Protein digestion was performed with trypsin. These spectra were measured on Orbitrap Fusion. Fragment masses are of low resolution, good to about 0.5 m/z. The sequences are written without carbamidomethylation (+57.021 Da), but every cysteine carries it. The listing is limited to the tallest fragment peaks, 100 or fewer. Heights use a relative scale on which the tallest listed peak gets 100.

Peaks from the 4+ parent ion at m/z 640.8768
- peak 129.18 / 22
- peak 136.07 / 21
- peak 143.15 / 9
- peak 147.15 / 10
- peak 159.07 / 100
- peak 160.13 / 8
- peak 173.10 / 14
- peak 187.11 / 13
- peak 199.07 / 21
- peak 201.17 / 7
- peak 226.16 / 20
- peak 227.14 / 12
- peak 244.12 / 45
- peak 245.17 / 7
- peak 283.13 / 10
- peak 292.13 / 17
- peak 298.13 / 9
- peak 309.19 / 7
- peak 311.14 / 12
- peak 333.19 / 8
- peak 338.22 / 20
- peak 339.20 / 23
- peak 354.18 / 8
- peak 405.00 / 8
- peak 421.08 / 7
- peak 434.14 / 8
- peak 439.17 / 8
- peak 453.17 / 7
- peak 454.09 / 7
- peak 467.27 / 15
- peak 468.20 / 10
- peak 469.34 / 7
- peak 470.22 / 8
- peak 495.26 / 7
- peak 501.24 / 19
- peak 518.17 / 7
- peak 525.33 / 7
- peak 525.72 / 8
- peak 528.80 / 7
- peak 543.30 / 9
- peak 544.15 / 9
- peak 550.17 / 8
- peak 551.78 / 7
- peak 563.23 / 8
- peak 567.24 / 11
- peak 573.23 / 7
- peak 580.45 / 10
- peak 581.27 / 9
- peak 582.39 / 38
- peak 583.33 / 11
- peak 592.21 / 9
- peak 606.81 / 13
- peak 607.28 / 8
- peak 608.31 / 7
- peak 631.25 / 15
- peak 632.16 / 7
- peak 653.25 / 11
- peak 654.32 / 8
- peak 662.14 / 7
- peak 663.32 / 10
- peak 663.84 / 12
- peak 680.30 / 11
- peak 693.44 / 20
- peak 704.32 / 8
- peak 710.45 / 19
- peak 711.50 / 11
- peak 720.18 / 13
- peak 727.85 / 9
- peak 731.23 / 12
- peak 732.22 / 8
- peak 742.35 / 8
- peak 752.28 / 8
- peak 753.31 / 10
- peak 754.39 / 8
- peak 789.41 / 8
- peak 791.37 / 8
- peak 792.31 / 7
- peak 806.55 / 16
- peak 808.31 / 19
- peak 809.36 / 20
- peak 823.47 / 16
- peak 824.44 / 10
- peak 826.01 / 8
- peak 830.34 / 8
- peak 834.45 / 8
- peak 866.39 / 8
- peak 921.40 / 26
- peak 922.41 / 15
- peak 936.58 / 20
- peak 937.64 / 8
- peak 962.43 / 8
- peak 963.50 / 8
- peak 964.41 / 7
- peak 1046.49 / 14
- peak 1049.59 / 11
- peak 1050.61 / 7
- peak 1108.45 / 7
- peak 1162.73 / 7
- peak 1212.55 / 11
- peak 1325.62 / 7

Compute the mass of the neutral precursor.
The m/z less the proton mass (1.00728), all multiplied by 4, is 2559.478 Da.

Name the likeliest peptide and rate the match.
SVSINHDLQIYQILLLKPGAIPK
Confidence in the match: firm

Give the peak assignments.
147.15 = y1+; 244.12 = y2+; 582.39 = y6+; 710.45 = y7+; 823.47 = y8+; 936.58 = y9+; 1049.59 = y10+; 525.33 = y10++; 1162.73 = y11+; 187.11 = b2+; 501.24 = b5+; 753.31 = b7+; 866.39 = b8+; 226.16 = y2-H2O+; 339.20 = y3-H2O+; 467.27 = y5-H2O+; 693.44 = y7-NH3+; 159.07 = a2+; 136.07 = immonium Y; 583.33 = y6+ 13C; 711.50 = y7+ 13C; 824.44 = y8+ 13C; 937.64 = y9+ 13C; 1050.61 = y10+ 13C

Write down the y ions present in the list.
y1, y2, y6, y7, y8, y9, y10 and y11.

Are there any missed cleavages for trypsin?
No site was missed.

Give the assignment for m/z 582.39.
m/z 582.39, ion y6+, the last 6 residues (PGAIPK), charge 1+.